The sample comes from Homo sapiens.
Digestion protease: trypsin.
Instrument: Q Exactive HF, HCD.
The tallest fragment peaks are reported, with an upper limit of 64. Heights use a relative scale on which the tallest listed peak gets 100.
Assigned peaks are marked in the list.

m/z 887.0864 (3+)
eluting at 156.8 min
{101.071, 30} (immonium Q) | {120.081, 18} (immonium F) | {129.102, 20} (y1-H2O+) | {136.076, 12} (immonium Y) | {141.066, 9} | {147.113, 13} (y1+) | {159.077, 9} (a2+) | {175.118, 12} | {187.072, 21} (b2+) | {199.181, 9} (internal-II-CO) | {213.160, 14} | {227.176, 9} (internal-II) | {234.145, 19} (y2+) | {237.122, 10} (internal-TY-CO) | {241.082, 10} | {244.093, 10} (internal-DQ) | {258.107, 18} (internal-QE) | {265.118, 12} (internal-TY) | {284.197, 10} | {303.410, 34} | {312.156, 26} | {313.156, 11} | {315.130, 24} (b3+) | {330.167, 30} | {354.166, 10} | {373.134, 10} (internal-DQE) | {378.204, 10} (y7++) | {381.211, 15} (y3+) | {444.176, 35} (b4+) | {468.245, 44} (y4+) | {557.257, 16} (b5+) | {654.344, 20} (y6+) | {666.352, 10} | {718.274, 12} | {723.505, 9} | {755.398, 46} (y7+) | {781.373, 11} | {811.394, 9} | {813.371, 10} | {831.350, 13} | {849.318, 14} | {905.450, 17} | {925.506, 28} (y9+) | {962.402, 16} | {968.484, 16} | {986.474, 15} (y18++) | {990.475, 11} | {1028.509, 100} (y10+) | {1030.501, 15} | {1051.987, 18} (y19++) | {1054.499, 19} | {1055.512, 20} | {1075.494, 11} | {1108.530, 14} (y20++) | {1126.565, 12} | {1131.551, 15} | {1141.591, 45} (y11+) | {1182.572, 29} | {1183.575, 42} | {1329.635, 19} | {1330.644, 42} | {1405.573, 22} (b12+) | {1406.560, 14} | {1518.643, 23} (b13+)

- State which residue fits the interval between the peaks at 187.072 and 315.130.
  Measured gap 128.058 versus residue mass 128.059: a match to glutamine (Q).

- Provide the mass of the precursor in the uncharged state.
  (m/z − 1.00728) × 3 = 2658.237 Da.

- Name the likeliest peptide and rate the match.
  ADQELMTYSHDNIICGITSVSFSK
Assignment confidence: 99%
Could also be: none